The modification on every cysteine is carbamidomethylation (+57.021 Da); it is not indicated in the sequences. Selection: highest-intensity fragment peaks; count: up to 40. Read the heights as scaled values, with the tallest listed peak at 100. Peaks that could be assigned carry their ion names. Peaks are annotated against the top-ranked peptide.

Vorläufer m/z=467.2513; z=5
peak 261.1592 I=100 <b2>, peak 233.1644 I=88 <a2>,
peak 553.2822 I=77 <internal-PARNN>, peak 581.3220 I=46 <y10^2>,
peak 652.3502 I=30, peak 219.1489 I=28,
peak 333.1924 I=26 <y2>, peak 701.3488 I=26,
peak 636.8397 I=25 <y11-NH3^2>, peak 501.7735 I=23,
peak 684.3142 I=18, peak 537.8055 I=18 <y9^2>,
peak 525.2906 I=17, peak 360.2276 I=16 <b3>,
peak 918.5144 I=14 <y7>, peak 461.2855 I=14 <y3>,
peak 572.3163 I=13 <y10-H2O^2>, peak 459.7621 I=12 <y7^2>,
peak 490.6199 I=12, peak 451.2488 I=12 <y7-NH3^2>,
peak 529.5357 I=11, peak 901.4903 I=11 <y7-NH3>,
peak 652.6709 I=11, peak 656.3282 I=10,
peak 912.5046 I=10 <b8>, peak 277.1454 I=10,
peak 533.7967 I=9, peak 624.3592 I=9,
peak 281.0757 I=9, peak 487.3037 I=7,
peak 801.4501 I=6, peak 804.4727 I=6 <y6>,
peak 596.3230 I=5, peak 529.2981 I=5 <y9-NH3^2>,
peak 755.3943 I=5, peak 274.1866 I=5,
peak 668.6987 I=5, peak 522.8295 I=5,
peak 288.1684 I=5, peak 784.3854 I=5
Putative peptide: IFVPARNNMQSGVNNTKKWK (0.90)
Mods: none | Monoisotopic mass: 2331.2270 Da | Precursor mass error: -2.9 ppm | Intensity explained: 65% | Protein match: NADH dehydrogenase [ubiquinone] iron-sulfur protein 4, mitochondrial (NDUFS4, O43181) | Protein positions: 79-98 | Protein's organism: Homo sapiens | Measured neutral mass: 2331.220 Da | Residues the ladder does not order: I1-F2, P4-N8, M9-Q10, G12-V13, N15-K17, W19-K20

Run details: Sample organism: Homo sapiens. Sample conditions: clinical group: rheumatoid arthritis; material: CD14+ monocytes; method: LC-MS/MS Q Exactive. The protease here was trypsin. Fragmentation method: HCD.